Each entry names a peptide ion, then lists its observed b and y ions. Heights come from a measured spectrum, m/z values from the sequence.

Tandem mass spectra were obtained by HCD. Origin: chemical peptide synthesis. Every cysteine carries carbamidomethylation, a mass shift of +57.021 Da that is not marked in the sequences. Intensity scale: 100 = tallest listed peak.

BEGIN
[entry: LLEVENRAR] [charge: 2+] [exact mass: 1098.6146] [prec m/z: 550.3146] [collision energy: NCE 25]
  ProductMz  norm. int.       label
   175.1190          69          y1
   227.1754          56          b2
   258.6537          51       y4 2+
   356.2180          46          b3
   372.7092         100       y6 2+
   437.2305          50       y7 2+
   493.7725          33       y8 2+
   516.3001          64          y4
   584.3290          17          b5
   873.4537          45          y7
   925.5101          44          b8
END

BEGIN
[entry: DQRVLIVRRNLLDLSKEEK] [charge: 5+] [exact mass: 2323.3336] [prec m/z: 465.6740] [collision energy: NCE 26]
  ProductMz  norm. int.       label
   147.1128           8          y1
   267.1501           3       y4 2+
   276.1554           7          y2
   310.6661           3       y5 2+
   367.2082          34       y6 2+
   379.5719           1       b9 3+
   405.1980           6          y3
   492.9756          20      b12 3+
   531.3179         100      b13 3+
   533.2930           7          y4
   569.0126          18      b14 3+
   571.6721           2      y14 3+
   598.0233          26      b15 3+
   620.3250           5          y5
   640.7216           5      b16 3+
   683.7358           2      b17 3+
END

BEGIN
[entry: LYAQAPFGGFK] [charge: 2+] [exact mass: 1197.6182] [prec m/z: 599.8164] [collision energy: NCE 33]
  ProductMz  norm. int.       label
   147.1128          44          y1
   277.1547          40          b2
   294.1812           5          y2
   348.1918           9          b3
   351.2027           8          y3
   408.2242          19          y4
   555.2925          11          y5
   652.3453         100          y6
   723.3824          66          y7
   851.4410          18          y8
   922.4781          85          y9
  1085.5415          14         y10
END

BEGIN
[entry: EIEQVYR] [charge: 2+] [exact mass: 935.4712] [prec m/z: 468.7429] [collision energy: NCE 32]
  ProductMz  norm. int.       label
   175.1190          32          y1
   243.1339           8          b2
   338.1823          64          y2
   437.2507          48          y3
   565.3093          57          y4
   694.3519         100          y5
   807.4359           3          y6
END

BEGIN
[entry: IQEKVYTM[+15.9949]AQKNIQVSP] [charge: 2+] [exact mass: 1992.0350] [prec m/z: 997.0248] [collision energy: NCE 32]
  ProductMz  norm. int.       label
   116.0706          26          y1
   203.1026          34          y2
   242.1499         100          b2
   371.1925          60          b3
   430.2296           7          y4
   499.2875          25          b4
   598.3559          95          b5
   668.8501           9      b11 2+
   725.8716          40      b12 2+
   761.4192          36          b6
   782.4136          29      b13 2+
   785.4516          11          y7
   846.4429          42      b14 2+
   862.4669          19          b7
   895.9771          41      b15 2+
   939.4931          21      b16 2+
  1009.5023          16          b8
  1080.5394          14          b9
  1208.5980          29         b10
  1232.6304           9         y11
  1336.6930           7         b11
  1450.7358          11         b12
  1563.8199          10         b13
END

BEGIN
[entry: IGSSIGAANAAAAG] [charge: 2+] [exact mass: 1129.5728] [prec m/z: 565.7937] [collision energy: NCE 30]
  ProductMz  norm. int.       label
   147.0764         100          y2
   171.1128          14          b2
   218.1135          22          y3
   258.1448           8          b3
   289.1506           5          y4
   345.1768          11          b4
   360.1878           5          y5
   458.2609          10          b5
   586.3195          10          b7
   657.3566          11          b8
   771.3995          32          b9
   842.4366          79         b10
   913.4738          49         b11
   984.5109          21         b12
END

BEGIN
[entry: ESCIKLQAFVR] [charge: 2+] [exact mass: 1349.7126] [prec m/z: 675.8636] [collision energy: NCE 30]
  ProductMz  norm. int.       label
   175.1190          20          y1
   217.0819           3          b2
   274.1874           6          y2
   377.1125          43          b3
   421.2558           8          y3
   431.2689          15       y7 2+
   487.8109           8       y8 2+
   490.1966           9          b4
   492.2929          21          y4
   567.8262          41       y9 2+
   611.3423          43      y10 2+
   618.2916           2          b5
   620.3515          52          y5
   731.3756          10          b6
   733.4355         100          y6
   859.4342           4          b7
   861.5305          95          y7
   930.4713           3          b8
   974.6146          31          y8
  1077.5398           2          b9
  1134.6453           6          y9
  1176.6082           1         b10
END

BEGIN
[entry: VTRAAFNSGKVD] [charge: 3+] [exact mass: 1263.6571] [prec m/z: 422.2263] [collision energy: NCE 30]
  ProductMz  norm. int.       label
   134.0448          12          y1
   201.1234           5          b2
   214.6344           4       b4 2+
   233.1132          12          y2
   250.1530           7       b5 2+
   253.1345           3       y5 2+
   310.1559           2       y6 2+
   323.6872           1       b6 2+
   357.2245          10          b3
   361.2082          12          y3
   380.7086           2       b7 2+
   383.6901           1       y7 2+
   418.2296          31          y4
   424.2247           2       b8 2+
   428.2616          12          b4
   499.2987         100          b5
   505.2617          36          y5
   516.7829          11      b10 2+
   532.7778           4      y10 2+
   583.3016          18      y11 2+
   619.3046          22          y6
   646.3671          55          b6
   760.4100          16          b7
   766.3730           2          y7
   904.4636           3          b9
END

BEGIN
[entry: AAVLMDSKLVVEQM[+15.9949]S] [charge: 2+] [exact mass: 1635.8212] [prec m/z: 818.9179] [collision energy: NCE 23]
  ProductMz  norm. int.       label
   242.1499          50          b3
   253.0853          70          y2
   355.2340          40          b4
   381.1439          50          y3
   486.2745          20          b5
   510.1864          50          y4
   601.3014          10          b6
   609.2549          60          y5
   692.8788          10      b13 2+
   708.3232          20          y6
   766.3965          50      b14 2+
   816.4284          20          b8
   929.5125          30          b9
  1028.5809          90         b10
  1036.5343          10          y9
  1127.6493         100         b11
  1151.5613          30         y10
  1256.6919          30         b12
  1282.6018          30         y11
  1384.7505          30         b13
  1395.6858          20         y12
END